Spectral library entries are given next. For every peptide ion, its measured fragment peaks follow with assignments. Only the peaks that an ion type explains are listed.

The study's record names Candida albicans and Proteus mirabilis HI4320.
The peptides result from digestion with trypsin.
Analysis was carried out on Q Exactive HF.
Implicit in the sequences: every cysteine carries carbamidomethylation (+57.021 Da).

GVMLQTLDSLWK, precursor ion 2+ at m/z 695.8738
129.103	100	a_2
147.113	32	y_1
157.098	55	b_2
159.092	66	W immonium
288.138	58	b_3
333.193	96	y_2
533.308	50	y_4
862.464	27	y_7
973.511	28	y_8-NH3
Confidence in the match: confident

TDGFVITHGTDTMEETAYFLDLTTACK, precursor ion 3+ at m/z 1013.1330
120.081	98	F immonium
129.103	21	y_1-H2O
130.086	16	y_1-NH3
133.043	21	C(cam) immonium
136.076	85	Y immonium
147.113	32	y_1
189.087	18	a_2
205.098	16	int GF
215.139	17	int IT
217.082	46	b_2
259.092	16	int EE
261.090	28	int ME
274.103	57	b_3
283.144	37	int YF-CO
307.145	100	y_2
311.138	26	int YF
320.125	18	int DGF
376.186	35	int FLD
378.182	63	y_3
393.175	47	a_4
403.161	20	b_4-H2O
421.173	29	b_4
479.229	84	y_4
502.231	19	b_5-H2O
520.242	30	b_5
580.273	65	y_5
693.363	48	y_6
808.387	75	y_7
921.472	69	y_8
1068.533	60	y_9
1144.515	26	b_11
1231.603	44	y_10
1245.566	21	b_12
1302.630	18	y_11
Confidence in the match: confident

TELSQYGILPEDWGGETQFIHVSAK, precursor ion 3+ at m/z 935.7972
120.081	16	F immonium
129.102	12	y_1-H2O
130.086	9	y_1-NH3
136.076	13	Y immonium
147.112	19	y_1
159.091	25	W immonium
199.108	15	int PE-CO
201.123	12	y_2-NH3
203.102	61	a_2
216.098	20	int SQ
218.150	11	y_2
227.102	16	int PE
231.097	100	b_2
237.134	12	int HV
305.182	37	y_3
334.175	19	int YGI
342.128	52	int PED
344.182	18	b_3
404.249	19	y_4
541.311	45	y_5
654.390	15	y_6
801.464	15	y_7
900.924	11	y_16++
1030.572	11	y_9
1273.646	24	y_12
1459.717	12	y_13
1800.855	15	y_16
Confidence in the match: confident

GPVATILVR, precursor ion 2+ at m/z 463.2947
127.087	100	a_2
155.081	98	b_2
158.092	8	y_1-NH3
169.133	20	int PV-CO
175.119	38	y_1
185.165	6	int LV-CO
187.145	7	int TI-CO
197.129	4	int PV
213.160	9	int LV
215.139	8	int TI
226.155	13	a_3
236.141	8	b_3-H2O
254.150	20	b_3
257.162	12	y_2-NH3
268.166	17	int PVA
274.188	4	y_2
286.177	6	int ATI
328.223	5	int TIL
370.245	13	y_3-NH3
387.273	14	y_3
399.260	7	int ATIL
500.352	17	y_4
583.389	4	y_5-H2O
601.403	46	y_5
654.426	11	y_6-H2O
672.440	86	y_6
753.494	4	y_7-H2O
771.508	37	y_7
Confidence in the match: confident

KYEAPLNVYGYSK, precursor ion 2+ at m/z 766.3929
129.102	100	y_1-H2O
130.086	12	y_1-NH3
136.076	63	Y immonium
147.113	18	y_1
183.149	10	int PL-CO
211.144	11	int PL
216.134	9	y_2-H2O
234.144	22	y_2
274.154	12	b_2-H2O
275.139	10	b_2-NH3
292.167	11	b_2
293.113	11	int YE
325.187	33	int PLN
397.204	8	y_3
403.194	11	b_3-H2O
424.255	26	int PLNV
454.227	34	y_4
492.244	9	b_4
617.293	34	y_5
716.362	13	y_6
830.405	12	y_7
1040.552	34	y_9
1111.588	15	y_10
Confidence in the match: confident